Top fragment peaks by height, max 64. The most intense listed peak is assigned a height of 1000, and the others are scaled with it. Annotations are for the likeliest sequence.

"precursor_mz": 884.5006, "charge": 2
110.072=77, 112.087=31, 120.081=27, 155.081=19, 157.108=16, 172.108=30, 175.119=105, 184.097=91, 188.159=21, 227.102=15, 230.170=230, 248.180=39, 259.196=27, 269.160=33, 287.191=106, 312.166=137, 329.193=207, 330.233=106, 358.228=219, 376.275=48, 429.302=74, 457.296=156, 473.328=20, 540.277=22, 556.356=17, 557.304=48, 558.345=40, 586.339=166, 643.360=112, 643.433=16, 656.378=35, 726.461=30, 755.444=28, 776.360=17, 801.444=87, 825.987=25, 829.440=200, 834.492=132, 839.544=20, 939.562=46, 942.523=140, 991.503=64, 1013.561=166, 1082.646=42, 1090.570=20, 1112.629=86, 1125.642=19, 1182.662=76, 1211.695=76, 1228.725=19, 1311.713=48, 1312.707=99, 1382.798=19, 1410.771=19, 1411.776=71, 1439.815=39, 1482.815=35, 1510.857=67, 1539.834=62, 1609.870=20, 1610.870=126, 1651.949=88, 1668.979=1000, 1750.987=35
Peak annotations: 175.119 = y1, 329.193 = y3, 557.304 = y4, 656.378 = y5, 755.444 = y6, 939.562 = y8, 1125.642 = y9, 1182.662 = y10, 1311.713 = y11, 1410.771 = y12, 287.191 = b1, 358.228 = b2, 457.296 = b3, 586.339 = b4, 643.360 = b5, 829.440 = b6, 942.523 = b7, 1013.561 = b8, 1112.629 = b9, 1211.695 = b10, 1439.815 = b11, 157.108 = y1-H2O, 312.166 = y3-NH3, 540.277 = y4-NH3, 259.196 = a1, 330.233 = a2, 429.302 = a3, 558.345 = a4, 801.444 = a6, 155.081 = int. PG, 112.087 = Imm-R-NH3, 230.170 = intact tag
ID: [+229.1629]-GAVEGWIAVVK[+100.0160]PGR
P(correct): 90%
Other contenders: none found
Calculated monoisotopic mass: 1766.9882 Da; Intensity explained: 54%; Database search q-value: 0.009; Protein match: Large ribosomal subunit protein uL16 (rplP, Q99S28); Taxon: Staphylococcus aureus; Precursor neutral mass: 1766.987 Da

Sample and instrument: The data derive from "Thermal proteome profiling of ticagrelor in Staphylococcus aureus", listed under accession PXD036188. The sample under study is from Staphylococcus aureus. Recorded for this sample: tmt mix: ticagrelor doses and temperatures (2D thermal proteome profiling). Digestion enzyme: trypsin. The instrument used was Q Exactive.